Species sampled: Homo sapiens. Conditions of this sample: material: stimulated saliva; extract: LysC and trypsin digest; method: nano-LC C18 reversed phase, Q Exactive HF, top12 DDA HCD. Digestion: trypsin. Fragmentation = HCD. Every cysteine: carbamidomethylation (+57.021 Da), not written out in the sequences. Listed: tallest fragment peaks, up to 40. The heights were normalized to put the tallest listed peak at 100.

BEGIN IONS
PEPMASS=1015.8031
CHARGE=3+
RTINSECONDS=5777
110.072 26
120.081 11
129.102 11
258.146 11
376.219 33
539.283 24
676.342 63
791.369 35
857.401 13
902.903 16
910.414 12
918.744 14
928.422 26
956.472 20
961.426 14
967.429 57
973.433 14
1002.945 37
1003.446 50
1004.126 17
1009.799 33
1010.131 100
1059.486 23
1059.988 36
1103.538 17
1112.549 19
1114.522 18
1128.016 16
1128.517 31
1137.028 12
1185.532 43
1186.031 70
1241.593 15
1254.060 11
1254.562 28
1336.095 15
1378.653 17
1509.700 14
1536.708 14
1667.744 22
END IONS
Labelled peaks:
y3: 376.219
y4: 539.283
y5: 676.342
y6: 791.369
y7: 928.422
y9: 1112.549
y10: 1241.593
y11: 1378.653
y12: 1509.700
b7: 857.401
b8: 956.472
b9: 1103.538
b13: 1536.708
b14: 1667.744
b15++: 902.903
b16++: 967.429
b17++: 1002.945
b18++: 1059.486
b19++: 1128.016
b20++: 1185.532
b21++: 1254.060
y1-H2O: 129.102
y2-NH3: 258.146
y7-H2O: 910.414
parent-H2O+++: 1009.799
parent-NH3+++: 1010.131
imm H: 110.072
imm F: 120.081
b17++ isotope: 1003.446
b18++ isotope: 1059.988
b19++ isotope: 1128.517
b20++ isotope: 1186.031
b21++ isotope: 1254.562
Top candidate: SRWQQGNVFSCSVMHEALHN[Deamidated]HYTQK, probability 99%
PTMs: deamidation on N20; Molecular formula: C131H193N41O40S2; Monoisotopic mass: 3044.3770 Da; Precursor mass error: +3.4 ppm; Explained intensity: 90%; Bond coverage: 13 of 24; Neutral mass: 3044.387 Da